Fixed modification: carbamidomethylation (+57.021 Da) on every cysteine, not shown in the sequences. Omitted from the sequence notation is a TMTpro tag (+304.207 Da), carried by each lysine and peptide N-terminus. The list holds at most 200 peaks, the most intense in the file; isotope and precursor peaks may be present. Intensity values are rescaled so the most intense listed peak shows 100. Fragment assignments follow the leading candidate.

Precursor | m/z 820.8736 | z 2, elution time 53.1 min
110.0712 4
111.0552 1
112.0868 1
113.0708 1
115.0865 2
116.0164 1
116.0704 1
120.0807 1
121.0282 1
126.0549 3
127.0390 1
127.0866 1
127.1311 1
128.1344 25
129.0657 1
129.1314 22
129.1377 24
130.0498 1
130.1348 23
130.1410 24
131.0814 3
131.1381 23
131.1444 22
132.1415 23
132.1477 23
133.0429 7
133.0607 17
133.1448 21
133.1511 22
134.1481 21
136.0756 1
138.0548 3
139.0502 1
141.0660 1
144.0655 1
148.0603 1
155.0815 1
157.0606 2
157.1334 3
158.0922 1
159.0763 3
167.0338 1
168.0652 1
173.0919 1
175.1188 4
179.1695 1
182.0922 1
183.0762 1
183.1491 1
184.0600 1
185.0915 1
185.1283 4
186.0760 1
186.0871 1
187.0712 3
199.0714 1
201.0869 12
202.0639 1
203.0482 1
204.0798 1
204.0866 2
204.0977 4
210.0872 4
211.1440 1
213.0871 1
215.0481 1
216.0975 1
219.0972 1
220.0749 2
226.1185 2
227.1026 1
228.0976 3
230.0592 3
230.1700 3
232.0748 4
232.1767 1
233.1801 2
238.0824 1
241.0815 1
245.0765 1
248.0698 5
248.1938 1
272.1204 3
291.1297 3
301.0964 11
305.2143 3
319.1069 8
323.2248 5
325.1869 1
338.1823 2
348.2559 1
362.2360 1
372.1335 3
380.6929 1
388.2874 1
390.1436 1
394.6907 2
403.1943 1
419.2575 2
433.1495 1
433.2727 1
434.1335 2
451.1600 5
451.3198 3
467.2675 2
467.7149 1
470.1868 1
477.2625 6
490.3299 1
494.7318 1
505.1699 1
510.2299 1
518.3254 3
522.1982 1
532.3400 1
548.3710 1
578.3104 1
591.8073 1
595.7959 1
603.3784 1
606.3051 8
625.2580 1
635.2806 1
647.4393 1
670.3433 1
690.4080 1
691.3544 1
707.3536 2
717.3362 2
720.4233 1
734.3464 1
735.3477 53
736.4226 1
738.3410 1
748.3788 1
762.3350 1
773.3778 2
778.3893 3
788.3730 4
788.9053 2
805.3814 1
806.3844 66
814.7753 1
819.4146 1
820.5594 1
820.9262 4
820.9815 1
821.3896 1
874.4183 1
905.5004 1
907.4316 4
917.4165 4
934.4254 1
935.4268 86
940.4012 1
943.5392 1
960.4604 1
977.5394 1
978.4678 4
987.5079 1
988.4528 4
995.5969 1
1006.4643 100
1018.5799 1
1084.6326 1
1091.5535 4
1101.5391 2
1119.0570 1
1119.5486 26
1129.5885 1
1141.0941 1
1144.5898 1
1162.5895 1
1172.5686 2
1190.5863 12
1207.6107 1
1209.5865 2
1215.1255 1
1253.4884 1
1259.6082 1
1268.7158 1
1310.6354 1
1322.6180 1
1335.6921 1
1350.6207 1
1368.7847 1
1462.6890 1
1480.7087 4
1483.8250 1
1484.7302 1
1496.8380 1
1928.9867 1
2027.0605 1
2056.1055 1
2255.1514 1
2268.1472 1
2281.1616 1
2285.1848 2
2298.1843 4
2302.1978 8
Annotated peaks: b7 at 1006.4643 | b6 at 935.4268 | b5 at 806.3844 | b4 at 735.3477 | b8 at 1119.5486 | reporter at 128.1344 | reporter at 129.1377 | reporter at 130.1410 | reporter at 130.1348 | reporter at 132.1477 | reporter at 132.1415 | reporter at 131.1381 | reporter at 133.1511 | reporter at 129.1314 | reporter at 131.1444 | reporter at 133.1448 | reporter at 134.1481 | int(EA) at 201.0869 | b9 at 1190.5863 | int(ACS-H2O) at 301.0964 | b3 at 606.3051 | int(ACS) at 319.1069 | imm. C(cam) at 133.0429 | b2 at 477.2625 | int(CS) at 248.0698 | y4 at 451.1600 | a7 at 978.4678 | int(AC) at 232.0748 | y2 at 204.0977 | a6 at 907.4316 | a8 at 1091.5535 | b7-H2O at 988.4528 | b6-H2O at 917.4165 | b5-H2O at 788.3730 | int(AL) at 185.1283 | intact tag at 305.2143 | int(SA-CO) at 131.0814 | int(SA) at 159.0763 | y3 at 291.1297 | y2-NH3 at 187.0712 | int(CS-H2O) at 230.0592 | a5 at 778.3893 | int(AL-CO) at 157.1334 | int(CS-CO) at 220.0749 | a4 at 707.3536 | b9-H2O at 1172.5686 | b4-H2O at 717.3362 | y4-NH3 at 434.1335 | b8-H2O at 1101.5391 | int(EA-CO) at 173.0919 | int(AC-CO) at 204.0798 | y5 at 522.1982 | y4-H2O at 433.1495 | b1 at 362.2360 | int(EA-H2O) at 183.0762 | int(ACSA) at 390.1436 | a10 at 1322.6180 | a3 at 578.3104 | b10 at 1350.6207 | a9 at 1162.5895 | reporter at 127.1311 | y5-NH3 at 505.1699 | y6 at 635.2806 | int(SA-H2O) at 141.0660 | int(DE) at 245.0765 | y2-H2O at 186.0871
Peptide call: GDEEAEALACSAN
Confidence in the match: confident, 99%
Alternatives: none
Mods: only the fixed ones
Molecular formula: C59[13C]7H106N16[15N]2O28S
Mass error: +0.4 ppm
Intensity explained: 82%
Cleavages seen: 11 of 12
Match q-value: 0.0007
Organism: Rattus norvegicus
Neutral mass: 1639.733 Da

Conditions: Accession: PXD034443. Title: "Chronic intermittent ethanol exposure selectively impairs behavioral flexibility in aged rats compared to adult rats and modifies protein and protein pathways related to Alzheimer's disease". Species sampled: Rattus norvegicus. The sample: material: hippocampus; time: aged (70 weeks old at start); tmt mix: ethanol gavage and water gavage rats; fraction: 21. Protease used: trypsin. For these measurements the instrument was Q Exactive HF.